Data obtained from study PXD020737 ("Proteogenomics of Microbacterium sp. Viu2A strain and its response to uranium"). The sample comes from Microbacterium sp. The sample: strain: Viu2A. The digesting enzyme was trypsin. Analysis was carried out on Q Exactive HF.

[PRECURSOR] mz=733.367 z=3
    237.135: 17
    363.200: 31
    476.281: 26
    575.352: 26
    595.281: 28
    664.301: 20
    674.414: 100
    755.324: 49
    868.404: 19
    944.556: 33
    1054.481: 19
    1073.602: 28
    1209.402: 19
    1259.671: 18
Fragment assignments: y3 +STR 363.200, y4 +I 476.281, y5 +V 575.352, y6 +V 674.414, y9 +GNV 944.556, y10 +E 1073.602, y12 +DA 1259.671, b2 +HV 237.135, b5 +ETQ 595.281, b6 +C(cam) 755.324, b7 +L 868.404, b9 +AD 1054.481
Top hit: HVETQC(cam)LADAEGNVVVISTR - almost certain, 99%
Modifications: carbamidomethylation on C6; Monoisotopic mass: 2197.0797 Da; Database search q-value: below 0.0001; Source protein: ATP-grasp domain-containing protein (F6W70_15260, A0A4Y4B6G9); Neutral mass: 2197.079 Da